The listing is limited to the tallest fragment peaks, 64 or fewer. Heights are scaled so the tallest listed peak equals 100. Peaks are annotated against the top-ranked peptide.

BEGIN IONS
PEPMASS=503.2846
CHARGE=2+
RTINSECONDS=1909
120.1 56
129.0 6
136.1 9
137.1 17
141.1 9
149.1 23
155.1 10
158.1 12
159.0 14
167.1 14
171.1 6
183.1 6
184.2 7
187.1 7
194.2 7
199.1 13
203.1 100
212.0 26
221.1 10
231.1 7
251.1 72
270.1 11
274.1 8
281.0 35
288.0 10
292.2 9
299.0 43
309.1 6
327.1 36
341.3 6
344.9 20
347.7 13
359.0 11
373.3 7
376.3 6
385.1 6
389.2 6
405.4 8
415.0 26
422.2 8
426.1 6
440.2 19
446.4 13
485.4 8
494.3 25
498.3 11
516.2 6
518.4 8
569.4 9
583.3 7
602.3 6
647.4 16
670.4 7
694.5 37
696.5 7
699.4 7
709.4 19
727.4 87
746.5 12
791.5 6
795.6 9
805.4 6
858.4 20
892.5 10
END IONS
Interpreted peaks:
ion	m/z
y1 +K(+8)	155.1
y2 +H	292.2
y3 +L	405.4
y4 +I	518.4
y5 +E	647.4
y6 +V	746.5
b3 +QMV	359.0
y1-H2O	137.1
y2-H2O	274.1
b3-H2O	341.3
b5-H2O	583.3
b6-H2O	696.5
parent-H2O 2+	494.3
Peptide: QMVEILHK(+8) 80%
Precursor neutral mass: 1004.555 Da

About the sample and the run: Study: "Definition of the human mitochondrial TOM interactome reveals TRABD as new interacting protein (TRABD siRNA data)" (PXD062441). organism=Homo sapiens. Experimental condition: strain: HEK293 Flp-In T-REx; material: whole cell lysate; medium: SILAC DMEM high glucose with 10% dialyzed FBS; time: 72 h after siRNA transfection; silac mix: TRABD siRNA versus non-targeting siRNA. Proteolysis was carried out with trypsin. The instrument was Orbitrap Ascend, and the fragmentation method was HCD. Expect fragment mass errors of up to 0.5 m/z.